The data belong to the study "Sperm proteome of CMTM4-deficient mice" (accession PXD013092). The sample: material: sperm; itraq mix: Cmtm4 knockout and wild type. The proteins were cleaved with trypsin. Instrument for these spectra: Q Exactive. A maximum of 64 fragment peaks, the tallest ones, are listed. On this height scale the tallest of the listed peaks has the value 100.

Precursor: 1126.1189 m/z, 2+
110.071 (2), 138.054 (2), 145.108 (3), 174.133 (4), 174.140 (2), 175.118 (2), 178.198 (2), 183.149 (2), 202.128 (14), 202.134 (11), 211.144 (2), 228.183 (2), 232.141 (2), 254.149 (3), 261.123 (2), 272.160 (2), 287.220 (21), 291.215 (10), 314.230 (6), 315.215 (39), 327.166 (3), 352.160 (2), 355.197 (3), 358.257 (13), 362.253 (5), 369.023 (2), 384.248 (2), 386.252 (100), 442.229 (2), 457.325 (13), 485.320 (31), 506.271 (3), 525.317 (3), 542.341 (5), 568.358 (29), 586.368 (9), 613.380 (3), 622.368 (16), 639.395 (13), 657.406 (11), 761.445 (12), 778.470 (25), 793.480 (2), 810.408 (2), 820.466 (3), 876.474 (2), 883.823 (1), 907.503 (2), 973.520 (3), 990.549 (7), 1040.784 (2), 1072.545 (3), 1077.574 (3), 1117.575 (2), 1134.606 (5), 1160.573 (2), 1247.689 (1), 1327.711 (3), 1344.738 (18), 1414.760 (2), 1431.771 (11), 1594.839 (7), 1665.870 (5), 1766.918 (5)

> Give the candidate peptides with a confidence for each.
1. [+144.1021]-GIAVTAYSPLGSPDRPYAK[+144.1021]	99%

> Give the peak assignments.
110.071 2 n/a
138.054 2 n/a
145.108 3 tag ion
174.133 4 n/a
174.140 2 n/a
175.118 2 n/a
178.198 2 n/a
183.149 2 PL-CO internal
202.128 14 b1
202.134 11 n/a
211.144 2 PL internal
228.183 2 n/a
232.141 2 n/a
254.149 3 AVT-H2O internal
261.123 2 PY internal
272.160 2 AVT internal
287.220 21 a2
291.215 10 y1
314.230 6 n/a
315.215 39 b2
327.166 3 n/a
352.160 2 n/a
355.197 3 SPLG internal
358.257 13 a3
362.253 5 y2
369.023 2 n/a
384.248 2 n/a
386.252 100 b3
442.229 2 n/a
457.325 13 a4
485.320 31 b4
506.271 3 n/a
525.317 3 y3
542.341 5 n/a
568.358 29 b5-H2O
586.368 9 b5
613.380 3 n/a
622.368 16 y4
639.395 13 b6-H2O
657.406 11 b6
761.445 12 y5-NH3
778.470 25 y5
793.480 2 n/a
810.408 2 n/a
820.466 3 b7
876.474 2 y6-NH3
883.823 1 n/a
907.503 2 b8
973.520 3 y7-NH3
990.549 7 y7
1040.784 2 n/a
1072.545 3 n/a
1077.574 3 y8
1117.575 2 y9-NH3
1134.606 5 y9
1160.573 2 n/a
1247.689 1 y10
1327.711 3 y11-NH3
1344.738 18 y11
1414.760 2 n/a
1431.771 11 y12
1594.839 7 y13
1665.870 5 y14
1766.918 5 y15

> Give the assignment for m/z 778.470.
The ion y5 accounts for m/z 778.470: the last 5 residues (RPYAK), charge 1+.

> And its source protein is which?
Aldo-keto reductase family 1 member B7 (Akr1b7, P21300), residues 204 to 222.

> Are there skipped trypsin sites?
None.

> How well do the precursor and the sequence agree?
The computed m/z is 1126.1199; the error is therefore -0.9 ppm.